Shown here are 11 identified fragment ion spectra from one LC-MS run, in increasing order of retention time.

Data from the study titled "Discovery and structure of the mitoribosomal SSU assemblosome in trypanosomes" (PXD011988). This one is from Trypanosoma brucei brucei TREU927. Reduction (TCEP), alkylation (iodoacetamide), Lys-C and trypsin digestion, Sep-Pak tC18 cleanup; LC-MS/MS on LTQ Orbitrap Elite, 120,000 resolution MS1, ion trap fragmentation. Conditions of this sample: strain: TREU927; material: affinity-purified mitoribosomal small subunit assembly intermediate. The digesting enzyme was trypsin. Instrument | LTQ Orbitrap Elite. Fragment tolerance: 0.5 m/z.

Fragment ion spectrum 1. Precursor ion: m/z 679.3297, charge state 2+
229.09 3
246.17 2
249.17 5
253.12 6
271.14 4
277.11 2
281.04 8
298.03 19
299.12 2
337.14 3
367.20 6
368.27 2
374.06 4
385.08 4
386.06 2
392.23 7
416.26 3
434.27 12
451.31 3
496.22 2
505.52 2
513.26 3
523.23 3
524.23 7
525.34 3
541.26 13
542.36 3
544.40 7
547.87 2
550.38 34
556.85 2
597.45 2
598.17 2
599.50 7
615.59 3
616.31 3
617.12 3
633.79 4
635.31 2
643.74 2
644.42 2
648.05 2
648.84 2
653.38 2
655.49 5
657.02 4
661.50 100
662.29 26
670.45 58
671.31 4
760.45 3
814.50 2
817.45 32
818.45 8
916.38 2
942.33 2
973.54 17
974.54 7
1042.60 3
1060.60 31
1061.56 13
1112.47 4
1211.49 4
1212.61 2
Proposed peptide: C(+57.02)HSGVGSEGAGLVK
Match confidence: 99%
Modifications: carbamidomethylation on C1; Mass error: -0.6 ppm; Explained intensity: 48%; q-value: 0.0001; Residues the ladder does not order: G4-V5, S7-E8, G9-A10, G11-L12
Annotated peaks:
246.17	y2
416.26	y4
544.40	y6
760.45	y8
817.45	y9
973.54	y11
1060.60	y12
599.50	y13^2+
298.03	b2
385.08	b3
541.26	b5
598.17	b6
942.33	b10
1112.47	b12
1211.49	b13
229.09	y2-NH3
1042.60	y12-H2O
367.20	b3-H2O
523.23	b5-H2O
513.26	a5
670.45	parent-H2O^2+
368.27	b3-H2O M+1
542.36	b5 M+1
818.45	y9 M+1
974.54	y11 M+1
1061.56	y12 M+1
1212.61	b13 M+1

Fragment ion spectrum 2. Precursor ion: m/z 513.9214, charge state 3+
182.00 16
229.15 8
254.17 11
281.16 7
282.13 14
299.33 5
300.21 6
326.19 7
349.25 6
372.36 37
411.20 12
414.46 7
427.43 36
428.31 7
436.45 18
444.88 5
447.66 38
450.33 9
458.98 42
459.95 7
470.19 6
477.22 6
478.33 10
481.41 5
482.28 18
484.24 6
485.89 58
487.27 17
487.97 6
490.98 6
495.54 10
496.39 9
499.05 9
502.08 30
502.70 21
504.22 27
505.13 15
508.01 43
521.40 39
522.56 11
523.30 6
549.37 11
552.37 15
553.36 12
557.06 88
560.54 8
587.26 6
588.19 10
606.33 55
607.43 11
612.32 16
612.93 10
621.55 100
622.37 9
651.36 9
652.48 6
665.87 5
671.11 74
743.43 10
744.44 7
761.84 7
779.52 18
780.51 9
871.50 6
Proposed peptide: QAVEAAVQHGAESSR
Match confidence: 99%
Modifications: none; Mass error: -0.9 ppm; Explained intensity: 67%; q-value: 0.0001; Residues the ladder does not order: Q1-A2, S13-R15
Annotated peaks:
349.25	y3
478.33	y4
549.37	y5
606.33	y6
743.43	y7
372.36	y7^2+
871.50	y8
436.45	y8^2+
485.89	y9^2+
521.40	y10^2+
557.06	y11^2+
621.55	y12^2+
671.11	y13^2+
447.66	y13^3+
299.33	b3
499.05	b5
182.00	b2-H2O
281.16	b3-H2O
282.13	b3-NH3
411.20	b4-NH3
482.28	b5-NH3
552.37	b6-H2O
651.36	b7-H2O
326.19	b7-H2O^2+
458.98	b9-H2O^2+
487.27	b10-H2O^2+
508.01	parent-H2O^3+
607.43	y6 M+1

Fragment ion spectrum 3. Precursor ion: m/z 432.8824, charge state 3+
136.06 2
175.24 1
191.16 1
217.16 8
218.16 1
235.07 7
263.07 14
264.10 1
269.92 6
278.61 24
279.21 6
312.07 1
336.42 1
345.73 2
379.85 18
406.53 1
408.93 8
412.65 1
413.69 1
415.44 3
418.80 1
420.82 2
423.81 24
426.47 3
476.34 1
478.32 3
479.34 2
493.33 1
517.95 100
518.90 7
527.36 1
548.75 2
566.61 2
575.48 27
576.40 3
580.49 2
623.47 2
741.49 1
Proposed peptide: FDYLSDQRPR
Match confidence: 99%
Modifications: none; Mass error: -0.4 ppm; Explained intensity: 56%; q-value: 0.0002; Residues the ladder does not order: Y3-L4, S5-R10
Annotated peaks:
379.85	y6^2+
517.95	y8^2+
345.73	y8^3+
575.48	y9^2+
263.07	b2
566.61	y9-H2O^2+

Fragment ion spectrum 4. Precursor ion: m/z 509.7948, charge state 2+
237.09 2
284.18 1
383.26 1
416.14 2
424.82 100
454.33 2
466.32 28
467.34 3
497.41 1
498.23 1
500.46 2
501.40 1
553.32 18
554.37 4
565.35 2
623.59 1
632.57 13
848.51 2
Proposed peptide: VAPWVPPPR
Match confidence: 90%
Modifications: none; Mass error: -0.9 ppm; Explained intensity: 90%; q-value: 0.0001; Residues the ladder does not order: V1-A2, P3-V5, P6-R9
Annotated peaks:
466.32	y4
424.82	y7^2+
553.32	b5
632.57	b6-H2O
467.34	y4 M+1
554.37	b5 M+1

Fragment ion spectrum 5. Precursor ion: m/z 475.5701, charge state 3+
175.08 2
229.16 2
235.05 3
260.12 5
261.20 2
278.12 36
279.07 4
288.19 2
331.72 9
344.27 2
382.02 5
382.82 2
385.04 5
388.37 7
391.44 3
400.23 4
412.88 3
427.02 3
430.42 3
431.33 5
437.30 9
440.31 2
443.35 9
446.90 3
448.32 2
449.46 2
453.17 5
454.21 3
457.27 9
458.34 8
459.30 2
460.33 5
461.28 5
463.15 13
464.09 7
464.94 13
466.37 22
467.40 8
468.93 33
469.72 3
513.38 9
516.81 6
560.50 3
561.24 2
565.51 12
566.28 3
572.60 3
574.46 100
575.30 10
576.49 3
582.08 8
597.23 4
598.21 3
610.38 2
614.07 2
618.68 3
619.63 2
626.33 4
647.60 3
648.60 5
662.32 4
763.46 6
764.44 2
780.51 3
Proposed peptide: DFHLIHPTADMK
Match confidence: 99%
Modifications: none; Mass error: -2.3 ppm; Explained intensity: 42%; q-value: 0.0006; Residues the ladder does not order: H3-I5, P7-D10, M11-K12
Annotated peaks:
278.12	y2
662.32	y6
331.72	y6^2+
582.08	y10^2+
437.30	y11^3+
626.33	b5
763.46	b6
574.46	b10^2+
513.38	b4 or y9^2+
565.51	y5 or b10-H2O^2+
764.44	b6 M+1

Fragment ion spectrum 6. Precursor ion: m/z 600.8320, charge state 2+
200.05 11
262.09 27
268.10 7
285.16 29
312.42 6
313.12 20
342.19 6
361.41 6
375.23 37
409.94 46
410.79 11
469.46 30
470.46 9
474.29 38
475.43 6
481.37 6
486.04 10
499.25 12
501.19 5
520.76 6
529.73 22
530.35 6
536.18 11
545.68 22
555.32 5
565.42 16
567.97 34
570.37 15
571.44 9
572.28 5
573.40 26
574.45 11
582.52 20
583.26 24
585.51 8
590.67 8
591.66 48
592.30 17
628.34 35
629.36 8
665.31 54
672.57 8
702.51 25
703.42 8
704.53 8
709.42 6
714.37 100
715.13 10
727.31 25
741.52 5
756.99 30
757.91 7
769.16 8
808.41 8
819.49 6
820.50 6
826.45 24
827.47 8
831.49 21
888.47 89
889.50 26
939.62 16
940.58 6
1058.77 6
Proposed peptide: AAGLGEEVVISR
Match confidence: 99%
Modifications: none; Mass error: -1.3 ppm; Explained intensity: 53%; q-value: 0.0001; Residues the ladder does not order: S11-R12
Annotated peaks:
262.09	y2
375.23	y3
474.29	y4
573.40	y5
702.51	y6
831.49	y7
888.47	y8
501.19	y9^2+
529.73	y10^2+
565.42	y11^2+
200.05	b3
313.12	b4
499.25	b6
628.34	b7
727.31	b8
826.45	b9
939.62	b10
555.32	y5-H2O
520.76	y10-H2O^2+
481.37	b6-H2O
709.42	b8-H2O
808.41	b9-H2O
285.16	a4
342.19	a5
591.66	parent-H2O^2+
475.43	y4 M+1
574.45	y5 M+1
629.36	b7 M+1
703.42	y6 M+1
827.47	b9 M+1
889.50	y8 M+1
940.58	b10 M+1

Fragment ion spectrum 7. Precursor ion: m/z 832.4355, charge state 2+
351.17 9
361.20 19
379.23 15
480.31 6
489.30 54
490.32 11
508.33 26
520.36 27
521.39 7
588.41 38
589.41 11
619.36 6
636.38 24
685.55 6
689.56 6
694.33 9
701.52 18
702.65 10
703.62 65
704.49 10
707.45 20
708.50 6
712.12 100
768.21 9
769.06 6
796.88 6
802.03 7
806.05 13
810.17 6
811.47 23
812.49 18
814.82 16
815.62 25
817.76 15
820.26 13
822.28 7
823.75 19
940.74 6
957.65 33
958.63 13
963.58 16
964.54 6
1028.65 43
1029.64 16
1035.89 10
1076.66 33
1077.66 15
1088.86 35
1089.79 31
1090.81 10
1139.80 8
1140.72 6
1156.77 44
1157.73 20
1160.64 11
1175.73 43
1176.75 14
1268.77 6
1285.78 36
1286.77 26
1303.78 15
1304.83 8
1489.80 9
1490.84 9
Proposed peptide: AGLHEQAQQIVQWR
Match confidence: 99%
Modifications: none; Mass error: -1.6 ppm; Explained intensity: 64%; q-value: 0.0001; Residues the ladder does not order: G2-L3
Annotated peaks:
489.30	y3
588.41	y4
701.52	y5
957.65	y7
1028.65	y8
1156.77	y9
1285.78	y10
712.12	y11^2+
796.88	y13^2+
379.23	b4
508.33	b5
636.38	b6
707.45	b7
963.58	b9
1076.66	b10
1175.73	b11
1303.78	b12
1489.80	b13
811.47	y6-H2O
940.74	y7-NH3
1268.77	y10-NH3
619.36	b6-NH3
689.56	b7-H2O
480.31	a5
361.20	y2 or b4-H2O
823.75	parent-H2O^2+
589.41	y4 M+1
702.65	y5 M+1
708.50	b7 M+1
958.63	y7 M+1
964.54	b9 M+1
1029.64	y8 M+1
1077.66	b10 M+1
1176.75	b11 M+1
1304.83	b12 M+1
1490.84	b13 M+1

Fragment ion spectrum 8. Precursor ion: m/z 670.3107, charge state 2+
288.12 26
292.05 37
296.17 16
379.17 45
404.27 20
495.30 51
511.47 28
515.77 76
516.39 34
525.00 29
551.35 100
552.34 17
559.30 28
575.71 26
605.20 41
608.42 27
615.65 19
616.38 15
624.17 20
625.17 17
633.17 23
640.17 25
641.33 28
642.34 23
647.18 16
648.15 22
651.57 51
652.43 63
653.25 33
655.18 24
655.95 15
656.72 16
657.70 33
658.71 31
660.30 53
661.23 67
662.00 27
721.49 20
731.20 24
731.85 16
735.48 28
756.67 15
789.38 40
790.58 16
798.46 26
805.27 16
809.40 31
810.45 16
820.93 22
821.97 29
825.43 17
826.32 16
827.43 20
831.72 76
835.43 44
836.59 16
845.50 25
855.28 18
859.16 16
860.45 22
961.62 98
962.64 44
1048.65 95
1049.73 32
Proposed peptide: MC(+57.02)SPEAIFTQR
Match confidence: 99%
Modifications: carbamidomethylation on C2; Mass error: +0.6 ppm; Explained intensity: 34%; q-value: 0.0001; Residues the ladder does not order: M1-C2, P4-E5, A6-I7, T9-R11
Annotated peaks:
404.27	y3
551.35	y4
735.48	y6
961.62	y8
1048.65	y9
525.00	y9^2+
292.05	b2
379.17	b3
605.20	b5
789.38	b7
661.23	parent-H2O^2+
552.34	y4 M+1
790.58	b7 M+1
962.64	y8 M+1
1049.73	y9 M+1

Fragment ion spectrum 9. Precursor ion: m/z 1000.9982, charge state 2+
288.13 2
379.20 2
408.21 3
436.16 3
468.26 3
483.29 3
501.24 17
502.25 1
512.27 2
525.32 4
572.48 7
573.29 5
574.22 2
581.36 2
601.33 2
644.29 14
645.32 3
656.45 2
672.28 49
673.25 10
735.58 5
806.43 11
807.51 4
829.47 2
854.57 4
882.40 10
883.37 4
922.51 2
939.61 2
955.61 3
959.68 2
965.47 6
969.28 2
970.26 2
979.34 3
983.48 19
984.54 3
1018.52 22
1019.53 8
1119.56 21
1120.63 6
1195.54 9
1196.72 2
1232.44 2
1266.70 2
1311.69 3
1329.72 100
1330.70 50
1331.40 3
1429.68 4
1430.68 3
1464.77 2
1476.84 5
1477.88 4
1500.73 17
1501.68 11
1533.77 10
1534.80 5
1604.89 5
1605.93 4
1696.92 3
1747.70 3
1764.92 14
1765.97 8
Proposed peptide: HVC(+57.02)AGFPITPDAYAPVGTK
Match confidence: 99%
Modifications: carbamidomethylation on C3; Mass error: -0.4 ppm; Explained intensity: 90%; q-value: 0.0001; Residues the ladder does not order: H1-V2, P7-I8, P10-D11, P15-V16, G17-K19
Annotated peaks:
501.24	y5
572.48	y6
735.58	y7
806.43	y8
1018.52	y10
1119.56	y11
1329.72	y13
1476.84	y14
1533.77	y15
1604.89	y16
1764.92	y17
468.26	b4
525.32	b5
672.28	b6
882.40	b8
983.48	b9
1195.54	b11
1429.68	b13
1500.73	b14
1696.92	b16
288.13	y3-NH3
483.29	y5-H2O
1311.69	y13-H2O
379.20	b3-H2O
965.47	b9-H2O
644.29	a6
854.57	a8
502.25	y5 M+1
673.25	b6 M+1
807.51	y8 M+1
883.37	b8 M+1
984.54	b9 M+1
1019.53	y10 M+1
1120.63	y11 M+1
1196.72	b11 M+1
1330.70	y13 M+1
1430.68	b13 M+1
1477.88	y14 M+1
1501.68	b14 M+1
1534.80	y15 M+1
1605.93	y16 M+1
1765.97	y17 M+1

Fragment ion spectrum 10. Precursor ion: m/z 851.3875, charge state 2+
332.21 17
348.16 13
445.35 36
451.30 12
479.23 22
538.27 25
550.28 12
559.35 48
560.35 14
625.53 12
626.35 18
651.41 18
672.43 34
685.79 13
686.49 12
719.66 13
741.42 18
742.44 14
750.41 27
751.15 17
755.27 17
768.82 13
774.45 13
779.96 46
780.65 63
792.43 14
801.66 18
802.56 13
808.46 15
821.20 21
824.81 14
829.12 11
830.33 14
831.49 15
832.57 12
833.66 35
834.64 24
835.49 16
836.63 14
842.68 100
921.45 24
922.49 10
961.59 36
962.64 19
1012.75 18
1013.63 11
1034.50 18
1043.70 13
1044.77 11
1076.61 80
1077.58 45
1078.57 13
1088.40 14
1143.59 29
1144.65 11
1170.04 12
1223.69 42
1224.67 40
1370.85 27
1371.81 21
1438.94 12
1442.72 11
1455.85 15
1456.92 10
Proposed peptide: MAEFFDC(+57.02)ELNGQLK
Match confidence: 99%
Modifications: carbamidomethylation on C7; Mass error: +3.9 ppm; Explained intensity: 51%; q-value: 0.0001; Residues the ladder does not order: M1-A2, G11-Q12, L13-K14
Annotated peaks:
445.35	y4
559.35	y5
672.43	y6
801.66	y7
961.59	y8
1076.61	y9
1223.69	y10
1370.85	y11
750.41	y12^2+
332.21	b3
479.23	b4
626.35	b5
741.42	b6
1143.59	b9
1442.72	b12
451.30	a4
842.68	parent-H2O^2+
560.35	y5 M+1
962.64	y8 M+1
1077.58	y9 M+1
1144.65	b9 M+1
1224.67	y10 M+1
1371.81	y11 M+1

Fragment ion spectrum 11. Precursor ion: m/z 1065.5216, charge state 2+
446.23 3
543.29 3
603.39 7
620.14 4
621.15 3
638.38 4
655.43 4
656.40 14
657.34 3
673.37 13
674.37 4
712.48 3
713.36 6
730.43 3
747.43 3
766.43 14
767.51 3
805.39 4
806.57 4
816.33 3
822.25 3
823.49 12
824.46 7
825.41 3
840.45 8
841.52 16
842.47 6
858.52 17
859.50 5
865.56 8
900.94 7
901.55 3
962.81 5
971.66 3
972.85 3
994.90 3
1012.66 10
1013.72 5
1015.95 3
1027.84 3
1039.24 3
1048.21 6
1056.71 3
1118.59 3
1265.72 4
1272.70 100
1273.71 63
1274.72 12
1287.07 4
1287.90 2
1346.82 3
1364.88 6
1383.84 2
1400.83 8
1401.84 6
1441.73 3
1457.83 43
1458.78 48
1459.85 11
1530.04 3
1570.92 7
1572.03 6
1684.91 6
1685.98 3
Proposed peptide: TSQENIGQPYFVYDELVK
Match confidence: 99%
Modifications: none; Mass error: -1.4 ppm; Explained intensity: 79%; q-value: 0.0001; Residues the ladder does not order: T1-S2, Q3-E4, P9-Y10, D14-K18
Annotated peaks:
603.39	y5
766.43	y6
865.56	y7
1012.66	y8
1272.70	y10
1400.83	y11
1457.83	y12
1570.92	y13
1684.91	y14
971.66	y16^2+
446.23	b4
673.37	b6
730.43	b7
858.52	b8
1118.59	b10
1265.72	b11
1383.84	y11-NH3
543.29	b5-NH3
655.43	b6-H2O
656.40	b6-NH3
712.48	b7-H2O
713.36	b7-NH3
840.45	b8-H2O
841.52	b8-NH3
1346.82	b12-H2O
1056.71	parent-H2O^2+
657.34	b6-NH3 M+1
674.37	b6 M+1
767.51	y6 M+1
842.47	b8-NH3 M+1
859.50	b8 M+1
1013.72	y8 M+1
1273.71	y10 M+1
1401.84	y11 M+1
1458.78	y12 M+1
1572.03	y13 M+1
1685.98	y14 M+1